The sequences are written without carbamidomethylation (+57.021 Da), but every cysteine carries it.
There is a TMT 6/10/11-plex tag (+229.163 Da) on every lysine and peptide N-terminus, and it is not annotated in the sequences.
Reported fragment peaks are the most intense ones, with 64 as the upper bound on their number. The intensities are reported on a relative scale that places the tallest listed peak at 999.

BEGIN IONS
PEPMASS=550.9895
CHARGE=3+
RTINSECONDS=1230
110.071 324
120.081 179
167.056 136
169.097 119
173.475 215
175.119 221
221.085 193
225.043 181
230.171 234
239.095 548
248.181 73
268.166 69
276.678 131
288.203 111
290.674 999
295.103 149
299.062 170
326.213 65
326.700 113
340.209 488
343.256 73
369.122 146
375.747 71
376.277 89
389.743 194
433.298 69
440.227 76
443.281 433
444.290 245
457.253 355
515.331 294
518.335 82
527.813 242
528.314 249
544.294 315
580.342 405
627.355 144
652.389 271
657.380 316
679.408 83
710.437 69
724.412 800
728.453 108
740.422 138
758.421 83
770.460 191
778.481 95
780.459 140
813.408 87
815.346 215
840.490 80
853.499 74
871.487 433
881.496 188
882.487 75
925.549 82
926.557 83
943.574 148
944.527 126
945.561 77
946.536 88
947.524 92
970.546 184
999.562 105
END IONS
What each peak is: 175.119 (y1), 288.203 (y2), 444.290 (y4), 515.331 (y5), 652.389 (y6), 326.700 (y6(2+)), 780.459 (y7), 881.496 (y8), 544.294 (b3), 657.380 (b4), 770.460 (b5), 999.562 (b7), 853.499 (b6-H2O), 110.071 (imm(H)), 230.171 (cleaved tag)
Top candidate: AQDLLTQHAGVLR
Confidence: confident, 99%
Modifications: only the fixed ones; Formula: C69[13C]4H124N21[15N]O21; Monoisotopic mass: 1649.9416 Da; Error: +3.1 ppm; Intensity explained: 25%; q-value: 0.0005
Likely interfering peptide: AAAHVVFPAVPAGGR, charge 3, m/z 550.32; its peaks: 443.281 (b3), 457.253 (y5), 580.342 (b4), 627.355 (y7), 679.408 (b5), 724.412 (y8), 778.481 (b6), 925.549 (b7), 970.546 (y10)

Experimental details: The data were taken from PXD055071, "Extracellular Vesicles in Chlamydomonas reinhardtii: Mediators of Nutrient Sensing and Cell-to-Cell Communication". Derived from Chlamydomonas reinhardtii. Recorded for this sample: material: extracellular vesicles from culture medium. Digestion: trypsin. Tandem mass spectra were obtained on Orbitrap Fusion by means of HCD fragmentation.